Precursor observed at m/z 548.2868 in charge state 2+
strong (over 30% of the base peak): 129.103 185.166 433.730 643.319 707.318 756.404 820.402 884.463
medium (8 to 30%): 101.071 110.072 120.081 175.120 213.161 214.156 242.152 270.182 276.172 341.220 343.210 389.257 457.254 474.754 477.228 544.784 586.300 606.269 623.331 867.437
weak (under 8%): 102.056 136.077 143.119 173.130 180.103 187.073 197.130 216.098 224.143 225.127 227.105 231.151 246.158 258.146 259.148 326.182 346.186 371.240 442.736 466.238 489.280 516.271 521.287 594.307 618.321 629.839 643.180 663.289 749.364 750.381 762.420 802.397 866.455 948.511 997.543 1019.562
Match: FKITEMGNR
Conf.: almost certain, 99%
Calculated mass: 1094.5543 Da | Precursor error: +4.4 ppm | Intensity explained: 25% | Bond coverage: 7 of 8 | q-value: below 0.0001
Interpreted peaks: y1 175.120; y3 346.186; y4 477.228; y5 606.269; y6 707.318; y7 820.402; y8²⁺ 474.754; b2 276.172; b3 389.257; y7-H2O 802.397; y8-NH3²⁺ 466.238; b2-NH3 259.148; immonium E 102.056; immonium F 120.081
Probable second peptide in the scan: VIQLGENPAR, charge 2, m/z 548.81; its peaks: b2 213.161; y2 246.158; b3 341.220; y3 343.210; y4 457.254; y5 586.300; y6 643.319; y7 756.404; y8 884.463; y9 997.543

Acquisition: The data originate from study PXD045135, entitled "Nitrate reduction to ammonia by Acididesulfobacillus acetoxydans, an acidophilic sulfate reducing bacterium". Taxon: Acididesulfobacillus acetoxydans. The sample: strain: DSM 29876; material: cells; medium: anoxic basal medium with glycerol and yeast extract; time: mid-exponential phase; treatment: nitrate as electron acceptor (20 mM nitrate). Enzyme: trypsin. Tandem mass spectra were obtained on Orbitrap Exploris 480 by means of HCD fragmentation.